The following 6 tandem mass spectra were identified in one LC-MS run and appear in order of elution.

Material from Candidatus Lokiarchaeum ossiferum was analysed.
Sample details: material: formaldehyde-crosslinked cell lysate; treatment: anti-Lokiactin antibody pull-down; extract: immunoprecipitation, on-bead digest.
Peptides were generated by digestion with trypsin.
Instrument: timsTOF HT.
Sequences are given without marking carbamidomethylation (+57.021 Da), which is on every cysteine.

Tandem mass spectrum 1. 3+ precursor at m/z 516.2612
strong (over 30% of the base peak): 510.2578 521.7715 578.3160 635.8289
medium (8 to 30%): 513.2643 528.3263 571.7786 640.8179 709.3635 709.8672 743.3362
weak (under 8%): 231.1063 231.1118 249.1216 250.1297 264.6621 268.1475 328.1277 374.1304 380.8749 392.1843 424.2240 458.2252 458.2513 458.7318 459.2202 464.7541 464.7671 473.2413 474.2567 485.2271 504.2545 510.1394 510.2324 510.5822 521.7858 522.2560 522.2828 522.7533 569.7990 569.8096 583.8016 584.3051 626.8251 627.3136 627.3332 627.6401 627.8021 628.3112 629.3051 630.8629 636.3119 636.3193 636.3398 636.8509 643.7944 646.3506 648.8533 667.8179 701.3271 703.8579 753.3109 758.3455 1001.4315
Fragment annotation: 249.1216 = a2; 424.2240 = y11^3+; 473.2413 = y12^3+; 510.2578 = p-18^3+; 510.5822 = p-17^3+; 513.2643 = y9-17^2+; 521.7715 = y9^2+; 528.3263 = y4; 569.7990 = y10-17^2+; 578.3160 = y10^2+; 626.8251 = y11-18^2+; 627.3136 = y11-17^2+; 635.8289 = y11^2+; 643.7944 = b11-17^2+; 709.3635 = y12^2+; 709.8672 = y12^2+ isotope; 758.3455 = b6-18; 1001.4315 = b9-18
Best hit: EFDIDRAGDQRPK
Confidence: strong, 90%
Runners-up: none close

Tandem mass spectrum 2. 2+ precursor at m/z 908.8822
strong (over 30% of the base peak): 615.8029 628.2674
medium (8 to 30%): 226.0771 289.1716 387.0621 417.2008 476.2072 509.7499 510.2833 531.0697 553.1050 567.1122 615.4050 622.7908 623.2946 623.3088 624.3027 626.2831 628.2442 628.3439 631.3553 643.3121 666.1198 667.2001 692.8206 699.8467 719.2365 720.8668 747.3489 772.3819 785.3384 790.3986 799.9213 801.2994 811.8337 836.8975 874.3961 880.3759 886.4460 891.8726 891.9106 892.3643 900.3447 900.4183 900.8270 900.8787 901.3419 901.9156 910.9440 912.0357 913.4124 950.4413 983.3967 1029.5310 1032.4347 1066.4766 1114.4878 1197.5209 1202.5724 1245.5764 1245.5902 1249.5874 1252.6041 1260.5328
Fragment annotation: 628.3439 = y5; 785.3384 = b8; 811.8337 = y14^2+; 880.3759 = y15^2+; 1032.4347 = y8; 1114.4878 = y9-17; 1260.5328 = y10
Best hit: GHGMSSEVCEDPENIR
Confidence: strong, 90%
Runners-up: none close

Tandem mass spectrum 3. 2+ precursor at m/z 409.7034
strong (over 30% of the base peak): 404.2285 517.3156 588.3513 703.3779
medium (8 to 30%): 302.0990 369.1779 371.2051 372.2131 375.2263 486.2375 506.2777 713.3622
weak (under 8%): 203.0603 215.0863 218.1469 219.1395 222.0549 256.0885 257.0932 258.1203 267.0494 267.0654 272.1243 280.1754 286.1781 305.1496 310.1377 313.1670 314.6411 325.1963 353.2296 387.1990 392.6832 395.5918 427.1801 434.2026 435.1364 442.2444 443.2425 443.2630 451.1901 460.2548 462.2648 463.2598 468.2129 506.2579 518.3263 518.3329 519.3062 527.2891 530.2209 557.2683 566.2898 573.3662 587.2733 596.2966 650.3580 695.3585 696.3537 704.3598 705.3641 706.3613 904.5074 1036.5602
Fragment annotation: 218.1469 = y2; 302.0990 = b3; 371.2051 = ALW internal; 387.1990 = y3-17; 404.2285 = y3; 442.2444 = ALWA internal; 486.2375 = DALW internal; 517.3156 = y4; 588.3513 = y5; 703.3779 = y6
Best hit: DDALWAK
Confidence: very strong, 99%
Runners-up: none close

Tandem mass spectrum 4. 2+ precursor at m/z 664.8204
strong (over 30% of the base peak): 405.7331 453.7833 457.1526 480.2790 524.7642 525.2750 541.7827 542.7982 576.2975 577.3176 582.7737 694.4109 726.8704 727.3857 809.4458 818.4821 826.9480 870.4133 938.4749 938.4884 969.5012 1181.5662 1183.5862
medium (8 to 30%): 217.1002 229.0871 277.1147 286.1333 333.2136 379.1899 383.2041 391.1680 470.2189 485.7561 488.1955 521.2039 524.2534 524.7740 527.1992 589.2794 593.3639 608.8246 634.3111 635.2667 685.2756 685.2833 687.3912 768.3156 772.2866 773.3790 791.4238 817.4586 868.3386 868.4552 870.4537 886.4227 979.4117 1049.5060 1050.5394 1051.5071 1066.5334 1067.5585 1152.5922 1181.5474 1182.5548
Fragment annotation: 333.2136 = y3; 391.1680 = b3; 480.2790 = y4; 524.7642 = y9-18^2+; 582.7737 = y10-17^2+; 593.3639 = y5; 694.4109 = y6; 791.4238 = y7-18; 809.4458 = y7; 938.4884 = y8; 979.4117 = b8-17; 1049.5060 = y9-17; 1066.5334 = y9; 1181.5662 = y10; 1182.5548 = b10
Best hit: FDQEDTLFSVK
Confidence: very strong, 99%
Runners-up: none close

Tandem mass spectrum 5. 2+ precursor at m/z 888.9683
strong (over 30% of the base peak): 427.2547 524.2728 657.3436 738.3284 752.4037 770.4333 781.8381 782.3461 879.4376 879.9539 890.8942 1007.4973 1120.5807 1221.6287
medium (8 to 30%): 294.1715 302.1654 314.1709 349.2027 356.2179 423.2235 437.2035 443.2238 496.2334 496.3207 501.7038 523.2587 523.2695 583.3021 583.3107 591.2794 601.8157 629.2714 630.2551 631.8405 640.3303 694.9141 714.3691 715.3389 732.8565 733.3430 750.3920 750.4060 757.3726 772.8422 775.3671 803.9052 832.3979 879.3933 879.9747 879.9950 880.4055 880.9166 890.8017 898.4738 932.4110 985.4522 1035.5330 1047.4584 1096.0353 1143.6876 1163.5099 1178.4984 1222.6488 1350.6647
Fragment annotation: 314.1709 = b3; 349.2027 = y3; 427.2547 = b4; 523.2695 = y5; 657.3436 = b6; 750.4060 = y7; 770.4333 = b7; 879.4376 = y8; 879.9539 = p-18^2+; 898.4738 = b8; 1007.4973 = y9; 1120.5807 = y10; 1221.6287 = y11; 1350.6647 = y12
Best hit: LAELETLQENISSTTK
Confidence: very strong, 99%
Runners-up: none close

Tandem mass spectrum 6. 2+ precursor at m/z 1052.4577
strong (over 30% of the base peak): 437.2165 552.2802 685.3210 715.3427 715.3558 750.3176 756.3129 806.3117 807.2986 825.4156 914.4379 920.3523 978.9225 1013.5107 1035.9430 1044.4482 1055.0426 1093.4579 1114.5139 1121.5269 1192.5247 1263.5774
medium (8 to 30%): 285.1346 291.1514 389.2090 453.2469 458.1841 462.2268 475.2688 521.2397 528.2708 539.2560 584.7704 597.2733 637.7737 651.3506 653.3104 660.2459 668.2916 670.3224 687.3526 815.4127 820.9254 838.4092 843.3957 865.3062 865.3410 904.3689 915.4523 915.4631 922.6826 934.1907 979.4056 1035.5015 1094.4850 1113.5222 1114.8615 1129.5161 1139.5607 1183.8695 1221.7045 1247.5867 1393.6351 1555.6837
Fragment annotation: 285.1346 = b2; 437.2165 = y3; 521.2397 = y4-17; 806.3117 = b7; 920.3523 = b8; 978.9225 = y17^2+; 1113.5222 = y9
Best hit: FHDGSDFNADDVVFTFDR
Confidence: strong, 90%
Runners-up: none close